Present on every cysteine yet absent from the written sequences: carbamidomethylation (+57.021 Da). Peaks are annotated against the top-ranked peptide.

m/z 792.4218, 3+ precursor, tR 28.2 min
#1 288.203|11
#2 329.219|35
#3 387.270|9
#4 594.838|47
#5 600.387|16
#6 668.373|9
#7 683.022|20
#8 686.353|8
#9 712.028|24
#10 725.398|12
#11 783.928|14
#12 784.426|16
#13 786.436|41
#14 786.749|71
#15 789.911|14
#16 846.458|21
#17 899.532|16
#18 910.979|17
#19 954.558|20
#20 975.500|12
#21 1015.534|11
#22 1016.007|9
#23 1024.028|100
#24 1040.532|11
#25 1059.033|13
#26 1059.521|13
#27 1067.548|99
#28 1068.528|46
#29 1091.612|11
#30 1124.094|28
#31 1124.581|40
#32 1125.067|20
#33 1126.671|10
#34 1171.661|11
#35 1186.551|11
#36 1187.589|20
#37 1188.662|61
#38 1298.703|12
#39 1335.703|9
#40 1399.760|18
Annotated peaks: 329.219: b3 | 387.270: y3 | 594.838: y8^2 | 600.387: y5 | 668.373: y9^2 | 683.022: y15^3 | 712.028: y16^3 | 725.398: y10^2 | 786.749: p-17^3 | 789.911: y11^2 | 846.458: y12^2 | 910.979: y13^2 | 954.558: y6 | 975.500: y14^2 | 1024.028: y15^2 | 1040.532: b9 | 1059.033: y16-17^2 | 1067.548: y16^2 | 1091.612: y7 | 1124.094: y17^2 | 1171.661: y8-17 | 1187.589: b10 | 1188.662: y8
Assignment: KLSPEEIENFPHK(bio)NVIVR, 90%
Modifications: biotinylation on K13
Chemical formula: C107H171N29O30S
Mass error: -1.3 ppm
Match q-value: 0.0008
Precursor neutral mass: 2374.244 Da

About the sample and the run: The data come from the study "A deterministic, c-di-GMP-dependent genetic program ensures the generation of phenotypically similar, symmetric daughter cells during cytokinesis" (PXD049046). Sample from Myxococcus xanthus. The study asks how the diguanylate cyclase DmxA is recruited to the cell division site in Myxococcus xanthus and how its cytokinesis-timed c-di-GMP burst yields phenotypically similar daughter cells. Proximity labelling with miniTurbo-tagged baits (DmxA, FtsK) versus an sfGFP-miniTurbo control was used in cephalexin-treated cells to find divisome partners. Sample details: material: cells; treatment: biotin 100 µM and cephalexin 35 µg/ml; time: 4 h; medium: 1% CTT liquid medium; extract: streptavidin enrichment of biotinylated proteins, on-bead tryptic digest. Peptides were produced with trypsin as the protease. The fragmentation method was HCD, and the measurements were made on Orbitrap Exploris 480.